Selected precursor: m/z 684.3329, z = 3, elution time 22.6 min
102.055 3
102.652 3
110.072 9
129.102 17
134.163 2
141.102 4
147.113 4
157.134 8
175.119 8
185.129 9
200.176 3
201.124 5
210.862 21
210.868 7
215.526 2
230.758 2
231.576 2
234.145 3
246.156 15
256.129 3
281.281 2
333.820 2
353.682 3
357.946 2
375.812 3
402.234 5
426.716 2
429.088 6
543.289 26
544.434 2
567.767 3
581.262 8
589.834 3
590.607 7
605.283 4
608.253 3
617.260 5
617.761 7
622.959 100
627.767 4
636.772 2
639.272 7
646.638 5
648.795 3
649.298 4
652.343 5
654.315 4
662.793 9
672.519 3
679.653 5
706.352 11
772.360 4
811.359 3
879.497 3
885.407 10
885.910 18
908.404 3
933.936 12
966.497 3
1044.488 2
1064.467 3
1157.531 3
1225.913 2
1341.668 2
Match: IAPPEEEKNEAHYPAEAR
Probability correct: 0.90
PTMs: none; Monoisotopic mass: 2049.9756 Da; Precursor mass error: +0.6 ppm; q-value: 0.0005; Measured neutral mass: 2049.977 Da
What each peak is: 102.055 (imm. E) | 110.072 (imm. H) | 157.134 (a2) | 175.119 (y1) | 185.129 (b2) | 246.156 (y2) | 353.682 (y6++) | 543.289 (y5) | 590.607 (y15+++) | 622.959 (y16+++) | 646.638 (y17+++) | 706.352 (y6) | 772.360 (y13++) | 885.407 (y15++) | 885.910 (y15++ M+1) | 933.936 (y16++) | 1157.531 (y10)

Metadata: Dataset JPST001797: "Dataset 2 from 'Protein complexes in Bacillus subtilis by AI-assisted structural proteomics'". Sampled organism(s): Bacillus subtilis subsp. subtilis str. 168. Recorded for this sample: strain: 168; material: cell debris (insoluble fraction); treatment: in-cell crosslinking with DSSO; fraction: SCX 14. The protein sample was treated with trypsin for digestion. What were the spectra measured on? Q Exactive HF.